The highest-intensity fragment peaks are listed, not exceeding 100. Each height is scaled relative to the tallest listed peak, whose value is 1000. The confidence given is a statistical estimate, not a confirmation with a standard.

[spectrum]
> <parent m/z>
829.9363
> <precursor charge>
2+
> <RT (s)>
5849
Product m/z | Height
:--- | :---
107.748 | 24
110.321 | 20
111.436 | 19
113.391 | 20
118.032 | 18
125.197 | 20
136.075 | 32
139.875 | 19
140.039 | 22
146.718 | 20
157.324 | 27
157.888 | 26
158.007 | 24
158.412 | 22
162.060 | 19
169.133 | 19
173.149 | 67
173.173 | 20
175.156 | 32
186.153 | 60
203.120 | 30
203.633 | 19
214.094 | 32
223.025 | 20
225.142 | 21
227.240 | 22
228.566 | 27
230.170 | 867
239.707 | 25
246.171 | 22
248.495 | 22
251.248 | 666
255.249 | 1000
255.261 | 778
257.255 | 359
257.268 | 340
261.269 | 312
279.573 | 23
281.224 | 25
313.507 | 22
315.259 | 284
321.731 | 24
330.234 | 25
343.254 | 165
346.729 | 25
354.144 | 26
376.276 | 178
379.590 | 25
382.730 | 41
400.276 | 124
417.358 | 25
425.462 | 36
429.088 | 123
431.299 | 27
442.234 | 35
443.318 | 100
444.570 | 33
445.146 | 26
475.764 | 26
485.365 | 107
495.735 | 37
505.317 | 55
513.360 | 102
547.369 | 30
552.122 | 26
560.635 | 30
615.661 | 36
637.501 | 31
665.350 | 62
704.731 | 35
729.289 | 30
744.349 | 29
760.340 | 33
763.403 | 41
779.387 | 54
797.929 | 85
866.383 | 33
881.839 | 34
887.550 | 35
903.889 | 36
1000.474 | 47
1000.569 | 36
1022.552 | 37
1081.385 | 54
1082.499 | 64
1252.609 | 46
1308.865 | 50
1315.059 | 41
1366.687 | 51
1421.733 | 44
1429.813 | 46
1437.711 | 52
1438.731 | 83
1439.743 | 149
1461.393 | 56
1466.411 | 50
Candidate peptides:
1. (tmt)-IGLM(ox)GYNC(cam)EK(tmt): probable
PTMs: a TMT 6/10/11-plex tag on the N-terminus, oxidation on M4, carbamidomethylation on C8 and a TMT 6/10/11-plex tag on K10
Formula: C66[13C]8H121N15[15N]2O21S2
Monoisotopic mass: 1657.8573 Da
Bond coverage: 7 of 9
From protein: Alanine--glyoxylate aminotransferase (A0A3Q2FHK7)
Species: Cyprinodon variegatus
Peak labels: {"376.276": "y1+ +K(tmt)", "505.317": "y2+ +E", "665.350": "y3+ +C(cam)", "779.387": "y4+ +N", "343.254": "b1+ +(tmt)-I", "400.276": "b2+ +G", "513.360": "b3+ +L", "315.259": "a1+", "485.365": "a3+", "136.075": "imm(Y)", "230.170": "tag ion"}

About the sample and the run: Sample from Cyprinodon variegatus. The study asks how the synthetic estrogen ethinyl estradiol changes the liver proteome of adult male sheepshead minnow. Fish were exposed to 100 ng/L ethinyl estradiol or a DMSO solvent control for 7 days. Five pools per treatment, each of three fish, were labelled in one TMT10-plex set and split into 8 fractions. The sample: run type: fraction series; material: liver; sex: male; TMT mix: 5 ethinyl estradiol 100 ng/L pools and 5 solvent control (DMSO) pools; time: 7 days exposure. Protein digestion was performed with trypsin. What were the spectra measured on? LTQ Orbitrap Elite.